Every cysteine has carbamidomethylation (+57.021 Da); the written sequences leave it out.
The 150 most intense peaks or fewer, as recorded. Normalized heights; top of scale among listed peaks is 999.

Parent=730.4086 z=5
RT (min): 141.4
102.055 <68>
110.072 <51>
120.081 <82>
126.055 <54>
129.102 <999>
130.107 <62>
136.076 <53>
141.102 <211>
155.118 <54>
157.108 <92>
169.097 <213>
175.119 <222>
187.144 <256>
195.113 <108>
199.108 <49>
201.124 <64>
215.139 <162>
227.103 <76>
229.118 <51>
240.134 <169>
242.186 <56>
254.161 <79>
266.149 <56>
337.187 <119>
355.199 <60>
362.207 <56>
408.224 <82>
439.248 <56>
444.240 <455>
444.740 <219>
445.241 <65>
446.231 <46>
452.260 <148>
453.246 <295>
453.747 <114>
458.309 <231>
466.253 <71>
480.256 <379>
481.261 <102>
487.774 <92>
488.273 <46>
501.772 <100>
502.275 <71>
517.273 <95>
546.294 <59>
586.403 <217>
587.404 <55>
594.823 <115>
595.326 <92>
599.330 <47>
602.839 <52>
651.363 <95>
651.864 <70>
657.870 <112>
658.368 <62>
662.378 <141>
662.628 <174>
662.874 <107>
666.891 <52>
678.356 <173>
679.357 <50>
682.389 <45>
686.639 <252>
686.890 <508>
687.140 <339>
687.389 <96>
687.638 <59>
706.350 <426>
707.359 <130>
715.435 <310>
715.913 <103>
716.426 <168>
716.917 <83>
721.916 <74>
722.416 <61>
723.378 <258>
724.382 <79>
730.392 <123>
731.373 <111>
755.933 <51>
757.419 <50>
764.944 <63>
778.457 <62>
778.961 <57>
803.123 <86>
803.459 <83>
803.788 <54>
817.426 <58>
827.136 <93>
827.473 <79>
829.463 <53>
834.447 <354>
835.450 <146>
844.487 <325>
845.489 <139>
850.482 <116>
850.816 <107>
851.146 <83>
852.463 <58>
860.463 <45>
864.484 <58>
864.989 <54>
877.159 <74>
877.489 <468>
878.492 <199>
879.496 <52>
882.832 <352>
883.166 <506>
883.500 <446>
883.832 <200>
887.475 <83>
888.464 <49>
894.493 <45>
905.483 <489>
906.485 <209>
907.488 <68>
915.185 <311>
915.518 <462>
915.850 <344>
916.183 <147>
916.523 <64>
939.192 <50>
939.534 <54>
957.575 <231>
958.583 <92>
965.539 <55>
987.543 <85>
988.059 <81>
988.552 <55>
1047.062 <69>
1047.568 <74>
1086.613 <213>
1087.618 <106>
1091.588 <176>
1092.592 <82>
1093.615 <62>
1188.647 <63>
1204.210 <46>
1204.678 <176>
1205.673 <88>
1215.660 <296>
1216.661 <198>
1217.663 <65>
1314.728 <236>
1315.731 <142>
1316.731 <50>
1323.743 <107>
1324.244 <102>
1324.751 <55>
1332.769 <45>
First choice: RPPEPEKAPPAAPTRPSALELKVEELEEKGLIR, firm, 99%
PTMs: none
Bonds covered: 18 of 32
Source protein: Formin-like protein 1 (FMNL1, O95466)
Taxon: Homo sapiens
Order not fixed by the main ion series: R1-P2, P3-E4, P5-E6, P13-E20, G30-I32
Assignments:
- 102.055: imm E
- 141.102: int AP-CO
- 157.108: y1-H2O
- 169.097: int AP
- 175.119: y1
- 195.113: int PP
- 199.108: int PT
- 201.124: int VE-CO
- 227.103: int PE
- 229.118: int VE
- 240.134: int PAA
- 242.186: int LK
- 254.161: b2
- 266.149: int APP
- 337.187: int APPA
- 355.199: int PEK
- 444.240: b8-H2O(2+)
- 444.740: b8-H2O(2+) 13C
- 445.241: b8-H2O(2+) 13C2
- 452.260: a4
- 453.246: b8(2+)
- 453.747: b8(2+) 13C
- 458.309: y4
- 480.256: b4
- 481.261: b4 13C
- 501.772: b9(2+)
- 502.275: b9(2+) 13C
- 586.403: y5
- 587.404: y5 13C
- 599.330: y10-H2O(2+)
- 657.870: y11(2+)
- 658.368: y11(2+) 13C
- 678.356: a6
- 679.357: a6 13C
- 706.350: b6
- 707.359: b6 13C
- 721.916: y12(2+)
- 722.416: y12(2+) 13C
- 778.457: y13(2+)
- 778.961: y13(2+) 13C
- 803.123: y21(3+)
- 803.459: y21(3+) 13C
- 803.788: y21(3+) 13C2
- 817.426: b7-NH3
- 834.447: b7
- 835.450: b7 13C
- 844.487: y7
- 845.489: y7 13C
- 850.482: y23(3+)
- 850.816: y23(3+) 13C
- 851.146: y23(3+) 13C2
- 877.489: a8
- 878.492: a8 13C
- 879.496: a8 13C2
- 882.832: y24(3+)
- 883.166: y24(3+) 13C
- 883.500: y24(3+) 13C2
- 883.832: y24(3+) 13C3
- 887.475: b8-H2O
- 888.464: b8-NH3
- 905.483: b8
- 906.485: b8 13C
- 907.488: b8 13C2
- 915.185: y25(3+)
- 915.518: y25(3+) 13C
- 915.850: y25(3+) 13C2
- 916.183: y25(3+) 13C3
- 957.575: y8
- 958.583: y8 13C
- 1047.062: b20(2+)
- 1047.568: b20(2+) 13C
- 1086.613: y9
- 1087.618: y9 13C
- 1215.660: y10
- 1216.661: y10 13C
- 1217.663: y10 13C2
- 1314.728: y11
- 1315.731: y11 13C
- 1316.731: y11 13C2
- 1323.743: y24(2+)
- 1324.244: y24(2+) 13C
- 1324.751: y24(2+) 13C2

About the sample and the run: Sample species: Homo sapiens. Recorded for this sample: material: peripheral blood mononuclear cells; treatment: inflammatory stimulation; extract: cytoplasmic protein fraction; method: Q Exactive, shotgun LC-MS/MS. Enzyme used for proteolysis: trypsin. Fragmentation method: HCD.